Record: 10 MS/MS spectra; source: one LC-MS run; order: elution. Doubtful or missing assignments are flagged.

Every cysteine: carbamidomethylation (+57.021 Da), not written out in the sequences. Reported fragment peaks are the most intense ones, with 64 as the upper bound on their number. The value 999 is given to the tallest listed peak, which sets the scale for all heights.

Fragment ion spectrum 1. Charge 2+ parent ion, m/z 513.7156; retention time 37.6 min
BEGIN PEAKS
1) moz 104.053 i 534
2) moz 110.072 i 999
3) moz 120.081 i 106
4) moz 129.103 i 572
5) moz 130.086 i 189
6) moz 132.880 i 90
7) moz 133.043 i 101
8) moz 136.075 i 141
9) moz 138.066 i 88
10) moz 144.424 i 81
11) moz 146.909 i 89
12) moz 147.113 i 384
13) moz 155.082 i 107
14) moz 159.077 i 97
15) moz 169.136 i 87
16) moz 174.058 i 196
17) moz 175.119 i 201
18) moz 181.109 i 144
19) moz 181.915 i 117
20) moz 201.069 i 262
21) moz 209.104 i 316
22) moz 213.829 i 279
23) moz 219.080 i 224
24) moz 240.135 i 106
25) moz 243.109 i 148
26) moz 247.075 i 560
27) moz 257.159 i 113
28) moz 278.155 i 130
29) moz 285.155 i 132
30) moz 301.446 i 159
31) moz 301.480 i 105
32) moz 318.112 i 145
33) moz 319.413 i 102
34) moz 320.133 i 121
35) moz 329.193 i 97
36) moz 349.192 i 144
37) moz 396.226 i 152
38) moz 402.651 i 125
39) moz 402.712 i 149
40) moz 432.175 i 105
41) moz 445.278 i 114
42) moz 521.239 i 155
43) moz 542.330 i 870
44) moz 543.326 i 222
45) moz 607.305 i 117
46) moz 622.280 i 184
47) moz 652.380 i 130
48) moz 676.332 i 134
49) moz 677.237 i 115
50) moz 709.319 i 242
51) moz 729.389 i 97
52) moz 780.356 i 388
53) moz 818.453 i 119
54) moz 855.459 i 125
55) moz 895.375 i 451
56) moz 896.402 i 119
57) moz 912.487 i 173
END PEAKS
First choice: MDASTGDAMK
How sure: secure, 99%
Fragment assignments:
104.05	M immonium
129.10	y1-H2O
130.09	y1-NH3
147.11	y1
219.08	a2
247.08	b2
278.16	y2
318.11	b3
349.19	y3
521.24	y5
709.32	y7
780.36	y8
895.38	y9

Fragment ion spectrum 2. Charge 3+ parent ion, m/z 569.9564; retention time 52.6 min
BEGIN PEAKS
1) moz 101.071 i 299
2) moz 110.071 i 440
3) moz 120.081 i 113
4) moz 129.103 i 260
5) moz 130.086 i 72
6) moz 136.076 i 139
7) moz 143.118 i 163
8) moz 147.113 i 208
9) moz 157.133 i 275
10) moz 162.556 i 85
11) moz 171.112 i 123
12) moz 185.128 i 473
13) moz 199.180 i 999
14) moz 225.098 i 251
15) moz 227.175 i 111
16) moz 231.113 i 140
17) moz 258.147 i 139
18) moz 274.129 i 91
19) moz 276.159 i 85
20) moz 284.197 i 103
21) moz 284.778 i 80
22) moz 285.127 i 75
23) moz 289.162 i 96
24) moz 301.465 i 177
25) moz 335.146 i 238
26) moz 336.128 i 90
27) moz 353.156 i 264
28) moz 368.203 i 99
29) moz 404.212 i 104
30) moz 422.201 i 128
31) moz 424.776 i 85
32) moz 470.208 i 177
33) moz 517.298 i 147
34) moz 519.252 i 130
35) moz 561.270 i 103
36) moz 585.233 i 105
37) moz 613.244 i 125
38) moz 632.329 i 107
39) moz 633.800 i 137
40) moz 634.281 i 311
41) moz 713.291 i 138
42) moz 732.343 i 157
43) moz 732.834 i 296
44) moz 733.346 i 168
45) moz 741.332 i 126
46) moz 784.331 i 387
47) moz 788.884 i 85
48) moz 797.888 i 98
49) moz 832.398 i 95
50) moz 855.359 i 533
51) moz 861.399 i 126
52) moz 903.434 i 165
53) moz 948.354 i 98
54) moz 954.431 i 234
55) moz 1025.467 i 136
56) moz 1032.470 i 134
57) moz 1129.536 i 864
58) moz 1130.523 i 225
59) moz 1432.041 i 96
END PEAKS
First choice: LIQSHPEAAEDLQEK
How sure: secure, 99%
Fragment assignments:
101.07	Q immonium
110.07	H immonium
129.10	y1-H2O
130.09	y1-NH3
147.11	y1
199.18	a2
227.18	b2
258.15	y2-H2O
276.16	y2
335.15	int(QSH-H2O)
353.16	int(QSH)
404.21	y3
517.30	y4
613.24	int(PEAAED)
632.33	y5
633.80	y11^2
732.34	y13-H2O^2
732.83	y13-NH3^2
788.88	y14-H2O^2
797.89	y14^2
832.40	y7
903.43	y8
1032.47	y9
1129.54	y10

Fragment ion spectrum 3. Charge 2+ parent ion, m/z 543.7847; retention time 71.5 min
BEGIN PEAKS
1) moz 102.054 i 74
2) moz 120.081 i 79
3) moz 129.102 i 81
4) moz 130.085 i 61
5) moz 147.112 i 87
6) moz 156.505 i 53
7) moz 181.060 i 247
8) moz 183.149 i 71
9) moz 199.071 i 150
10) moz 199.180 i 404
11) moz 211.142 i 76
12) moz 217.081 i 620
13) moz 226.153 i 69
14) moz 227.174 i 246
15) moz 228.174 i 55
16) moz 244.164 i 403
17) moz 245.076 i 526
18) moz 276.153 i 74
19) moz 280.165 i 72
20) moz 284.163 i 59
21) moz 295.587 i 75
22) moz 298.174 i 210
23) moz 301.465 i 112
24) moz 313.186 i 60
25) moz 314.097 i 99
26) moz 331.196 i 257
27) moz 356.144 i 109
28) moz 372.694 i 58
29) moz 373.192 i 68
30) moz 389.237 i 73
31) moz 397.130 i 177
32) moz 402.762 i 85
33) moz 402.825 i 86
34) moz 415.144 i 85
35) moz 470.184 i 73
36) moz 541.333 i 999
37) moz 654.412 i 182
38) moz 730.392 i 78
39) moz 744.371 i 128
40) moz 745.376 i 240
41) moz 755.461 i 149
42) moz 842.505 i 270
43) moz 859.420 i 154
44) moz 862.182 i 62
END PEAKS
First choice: DESTIPLSPK
How sure: secure, 99%
Fragment assignments:
102.05	E immonium
129.10	y1-H2O
130.09	y1-NH3
147.11	y1
183.15	int(IP-CO)
211.14	int(IP)
217.08	a2
226.15	y2-H2O
244.16	y2
245.08	b2
280.17	int(PLS-H2O)
298.17	int(PLS)
313.19	y3-H2O
314.10	b3-H2O
331.20	y3
415.14	b4-H2O
541.33	y5
654.41	y6
755.46	y7

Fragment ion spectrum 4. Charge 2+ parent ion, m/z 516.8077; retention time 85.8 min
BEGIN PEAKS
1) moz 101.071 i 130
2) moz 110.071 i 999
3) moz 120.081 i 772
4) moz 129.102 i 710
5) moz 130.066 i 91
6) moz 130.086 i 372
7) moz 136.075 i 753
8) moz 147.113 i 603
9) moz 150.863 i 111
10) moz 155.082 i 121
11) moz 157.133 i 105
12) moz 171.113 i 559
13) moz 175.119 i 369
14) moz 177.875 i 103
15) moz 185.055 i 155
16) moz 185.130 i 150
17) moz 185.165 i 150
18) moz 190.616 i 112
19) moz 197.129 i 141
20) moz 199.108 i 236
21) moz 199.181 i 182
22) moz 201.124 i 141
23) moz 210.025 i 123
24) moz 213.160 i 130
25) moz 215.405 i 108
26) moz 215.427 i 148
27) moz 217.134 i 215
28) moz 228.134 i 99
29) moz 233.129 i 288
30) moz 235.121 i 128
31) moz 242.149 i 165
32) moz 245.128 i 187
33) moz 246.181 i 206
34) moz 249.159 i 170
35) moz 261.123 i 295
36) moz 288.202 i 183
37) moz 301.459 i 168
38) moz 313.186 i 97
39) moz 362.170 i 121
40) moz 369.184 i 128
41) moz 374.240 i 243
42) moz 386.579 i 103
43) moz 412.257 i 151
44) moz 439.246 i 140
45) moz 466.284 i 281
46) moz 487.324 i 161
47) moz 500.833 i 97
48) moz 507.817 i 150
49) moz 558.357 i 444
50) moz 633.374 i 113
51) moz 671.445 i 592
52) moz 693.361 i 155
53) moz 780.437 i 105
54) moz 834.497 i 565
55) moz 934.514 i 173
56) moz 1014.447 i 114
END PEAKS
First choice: TPYLALGAVK
How sure: secure, 99%
Fragment assignments:
129.10	y1-H2O
130.09	y1-NH3
136.08	Y immonium
147.11	y1
171.11	a2
199.11	b2
228.13	int(GAV)
242.15	int(ALG)
246.18	y2
313.19	int(ALGA)
362.17	b3
374.24	y4
466.28	y9^2
487.32	y5
558.36	y6
671.45	y7

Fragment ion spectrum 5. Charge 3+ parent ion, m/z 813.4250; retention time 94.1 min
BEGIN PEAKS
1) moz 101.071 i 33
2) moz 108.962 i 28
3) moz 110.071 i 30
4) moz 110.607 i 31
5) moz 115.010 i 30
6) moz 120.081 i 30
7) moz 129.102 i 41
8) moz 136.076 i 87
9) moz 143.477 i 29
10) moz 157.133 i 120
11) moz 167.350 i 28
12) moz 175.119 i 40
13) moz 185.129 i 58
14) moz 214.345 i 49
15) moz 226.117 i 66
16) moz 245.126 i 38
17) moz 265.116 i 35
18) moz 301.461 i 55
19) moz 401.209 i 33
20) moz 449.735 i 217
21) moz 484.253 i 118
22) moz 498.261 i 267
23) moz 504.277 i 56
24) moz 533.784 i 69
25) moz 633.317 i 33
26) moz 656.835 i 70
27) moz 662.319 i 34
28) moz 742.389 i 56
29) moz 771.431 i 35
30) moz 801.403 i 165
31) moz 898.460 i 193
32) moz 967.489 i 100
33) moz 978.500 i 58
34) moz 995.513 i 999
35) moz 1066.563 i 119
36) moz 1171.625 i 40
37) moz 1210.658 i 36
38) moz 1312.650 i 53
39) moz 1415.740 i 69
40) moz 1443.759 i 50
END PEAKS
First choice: AIGQSREPQVYTLPPPAEELSR
How sure: probable, 90%
Fragment assignments:
101.07	Q immonium
136.08	Y immonium
157.13	a2
175.12	y1
185.13	b2
226.12	int(PQ)
245.13	y2-NH3
265.12	int(YT)
401.21	y7^2
449.74	y8^2
484.25	b9^2
498.26	y9^2
504.28	y4
533.78	b10^2
633.32	y5
656.84	b12-H2O^2
742.39	b7
801.40	y7
898.46	y8
967.49	b9
995.51	y9
1066.56	b10
1312.65	b12-H2O
1443.76	b13

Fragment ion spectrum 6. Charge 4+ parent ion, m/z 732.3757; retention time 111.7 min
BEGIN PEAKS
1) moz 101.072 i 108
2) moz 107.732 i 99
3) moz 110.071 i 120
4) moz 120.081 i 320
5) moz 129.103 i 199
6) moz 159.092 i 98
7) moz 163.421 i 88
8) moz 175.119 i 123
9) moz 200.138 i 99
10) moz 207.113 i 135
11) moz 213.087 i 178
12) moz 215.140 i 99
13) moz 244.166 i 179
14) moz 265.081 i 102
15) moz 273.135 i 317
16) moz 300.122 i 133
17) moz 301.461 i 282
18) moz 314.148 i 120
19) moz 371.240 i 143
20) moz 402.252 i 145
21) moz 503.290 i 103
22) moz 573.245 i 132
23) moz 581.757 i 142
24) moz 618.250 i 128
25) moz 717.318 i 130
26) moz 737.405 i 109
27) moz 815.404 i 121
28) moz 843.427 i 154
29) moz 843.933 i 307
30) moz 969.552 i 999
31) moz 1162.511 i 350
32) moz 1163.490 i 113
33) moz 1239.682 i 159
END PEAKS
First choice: SMKEPLEAQNIPDSFGNVPLEMKPVR
How sure: probable, 90%
Fragment assignments:
101.07	Q immonium
120.08	F immonium
175.12	y1
300.12	int(PDS)
314.15	int(AQN)
371.24	y3
618.25	int(PDSFGN)
737.41	y13^2
815.40	b7
843.43	y15^2
843.93	y15^2 iso1
969.55	y8
1239.68	y11

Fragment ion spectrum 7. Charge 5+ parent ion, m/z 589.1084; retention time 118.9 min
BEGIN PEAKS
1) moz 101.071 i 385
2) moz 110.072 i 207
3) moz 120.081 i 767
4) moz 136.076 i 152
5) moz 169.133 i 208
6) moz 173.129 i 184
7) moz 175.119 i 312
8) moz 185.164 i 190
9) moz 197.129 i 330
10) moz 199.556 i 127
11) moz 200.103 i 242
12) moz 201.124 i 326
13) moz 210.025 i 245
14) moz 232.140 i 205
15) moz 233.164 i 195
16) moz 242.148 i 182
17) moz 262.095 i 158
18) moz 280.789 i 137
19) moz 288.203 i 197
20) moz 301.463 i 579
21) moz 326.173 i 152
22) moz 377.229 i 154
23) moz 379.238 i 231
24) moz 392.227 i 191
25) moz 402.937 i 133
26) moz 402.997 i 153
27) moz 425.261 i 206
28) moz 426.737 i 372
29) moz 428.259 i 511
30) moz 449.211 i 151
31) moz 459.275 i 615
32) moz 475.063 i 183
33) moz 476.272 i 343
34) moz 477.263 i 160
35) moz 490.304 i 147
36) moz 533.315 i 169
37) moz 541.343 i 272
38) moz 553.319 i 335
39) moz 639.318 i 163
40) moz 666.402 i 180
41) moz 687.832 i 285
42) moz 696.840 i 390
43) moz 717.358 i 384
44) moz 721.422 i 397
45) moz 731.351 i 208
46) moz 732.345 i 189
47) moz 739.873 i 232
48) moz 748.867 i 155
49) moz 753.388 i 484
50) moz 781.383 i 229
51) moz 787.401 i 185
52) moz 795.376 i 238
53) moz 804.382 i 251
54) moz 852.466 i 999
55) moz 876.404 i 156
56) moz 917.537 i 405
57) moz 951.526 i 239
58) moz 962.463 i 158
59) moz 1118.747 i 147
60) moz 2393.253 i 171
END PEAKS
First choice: EVTHIERDPSLDSQAAQLVGEIQHLR
How sure: probable, 90%
Fragment assignments:
101.07	Q immonium
110.07	H immonium
175.12	y1
201.12	a2
288.20	y2
425.26	y3
426.74	y7^2
449.21	b4-H2O
476.27	y8^2
553.32	y4
666.40	y5
687.83	b12-H2O^2
696.84	b12^2
731.35	b13-H2O^2
795.38	b14-H2O^2
804.38	b14^2
852.47	y7
951.53	y8
962.46	b8-H2O

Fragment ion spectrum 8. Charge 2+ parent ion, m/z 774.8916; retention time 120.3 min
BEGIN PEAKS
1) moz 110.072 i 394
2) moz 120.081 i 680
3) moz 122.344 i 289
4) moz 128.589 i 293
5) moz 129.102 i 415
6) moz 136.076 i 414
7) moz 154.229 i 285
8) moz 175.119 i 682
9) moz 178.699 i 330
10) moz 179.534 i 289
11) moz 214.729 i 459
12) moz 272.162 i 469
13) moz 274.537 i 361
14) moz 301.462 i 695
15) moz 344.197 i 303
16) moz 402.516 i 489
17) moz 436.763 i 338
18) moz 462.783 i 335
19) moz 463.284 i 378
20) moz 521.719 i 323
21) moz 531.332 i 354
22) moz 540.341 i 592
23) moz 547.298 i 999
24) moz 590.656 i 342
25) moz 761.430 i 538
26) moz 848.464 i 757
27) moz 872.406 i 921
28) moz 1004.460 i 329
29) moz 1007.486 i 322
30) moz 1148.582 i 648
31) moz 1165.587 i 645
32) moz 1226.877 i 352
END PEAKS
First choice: ASLENWSTLPGAFR
How sure: probable, 90%
Fragment assignments:
120.08	F immonium
175.12	y1
272.16	b3
547.30	y5
761.43	y7
848.46	y8
1148.58	y10

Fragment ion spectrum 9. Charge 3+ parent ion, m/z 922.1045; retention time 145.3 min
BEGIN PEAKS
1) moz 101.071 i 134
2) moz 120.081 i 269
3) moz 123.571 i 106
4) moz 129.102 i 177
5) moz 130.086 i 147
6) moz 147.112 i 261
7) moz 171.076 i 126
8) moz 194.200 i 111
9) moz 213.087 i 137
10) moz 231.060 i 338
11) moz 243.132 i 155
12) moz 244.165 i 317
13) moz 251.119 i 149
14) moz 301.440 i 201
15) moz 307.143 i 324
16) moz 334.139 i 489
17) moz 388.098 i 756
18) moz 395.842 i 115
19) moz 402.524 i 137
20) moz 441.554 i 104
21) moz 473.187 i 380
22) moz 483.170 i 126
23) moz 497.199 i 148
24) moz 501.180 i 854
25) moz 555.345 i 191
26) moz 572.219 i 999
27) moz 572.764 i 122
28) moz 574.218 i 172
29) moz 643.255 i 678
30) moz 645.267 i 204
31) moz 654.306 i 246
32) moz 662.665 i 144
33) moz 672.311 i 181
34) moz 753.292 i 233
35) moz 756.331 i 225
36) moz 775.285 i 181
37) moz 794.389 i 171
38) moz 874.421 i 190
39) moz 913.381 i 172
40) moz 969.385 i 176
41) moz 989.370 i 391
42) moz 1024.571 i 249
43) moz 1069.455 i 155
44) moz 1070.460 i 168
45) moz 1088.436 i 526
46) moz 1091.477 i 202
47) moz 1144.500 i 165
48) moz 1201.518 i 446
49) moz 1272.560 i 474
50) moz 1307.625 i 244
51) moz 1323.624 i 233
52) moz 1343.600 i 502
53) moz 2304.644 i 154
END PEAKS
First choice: IETVNESWNALEAPSDTLYSWNPK
How sure: uncertain, 60%
Runners-up: something unlisted - uncertain, 40%
Fragment assignments:
129.10	y1-H2O
130.09	y1-NH3
147.11	y1
243.13	b2
244.17	y2
654.31	y11^2
756.33	b7-NH3
794.39	y6
1307.63	y11

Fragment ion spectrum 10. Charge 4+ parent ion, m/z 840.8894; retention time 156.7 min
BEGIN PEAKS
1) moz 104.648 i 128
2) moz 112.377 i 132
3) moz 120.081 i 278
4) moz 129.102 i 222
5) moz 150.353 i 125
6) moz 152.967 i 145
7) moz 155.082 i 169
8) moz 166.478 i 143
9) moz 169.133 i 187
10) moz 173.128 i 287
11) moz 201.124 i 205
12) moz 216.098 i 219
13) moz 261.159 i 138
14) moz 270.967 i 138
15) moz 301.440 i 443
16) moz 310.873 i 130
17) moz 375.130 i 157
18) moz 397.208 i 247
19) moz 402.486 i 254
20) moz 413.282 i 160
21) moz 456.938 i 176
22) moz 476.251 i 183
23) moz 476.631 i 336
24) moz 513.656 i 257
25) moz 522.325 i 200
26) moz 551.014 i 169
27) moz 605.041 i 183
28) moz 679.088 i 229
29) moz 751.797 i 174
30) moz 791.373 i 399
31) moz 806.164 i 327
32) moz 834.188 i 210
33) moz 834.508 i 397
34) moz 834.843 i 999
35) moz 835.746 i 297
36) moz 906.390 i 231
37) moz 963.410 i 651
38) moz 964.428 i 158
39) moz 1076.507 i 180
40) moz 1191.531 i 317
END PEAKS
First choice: TNADLVSLSQECPGIEPVCVDLGDWEATER
How sure: uncertain, 60%
Runners-up: something unlisted - uncertain, 40%
Fragment assignments:
216.10	b2
397.21	int(PGIE)
476.25	y4
791.37	y6
906.39	y7
963.41	y8
964.43	y17-H2O^2
1076.51	y9
1191.53	y10

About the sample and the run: The sample under study is from Sus scrofa domesticus. Enzymatic digestion was performed using trypsin. Fragment spectra were generated by HCD and measured on Q Exactive HF.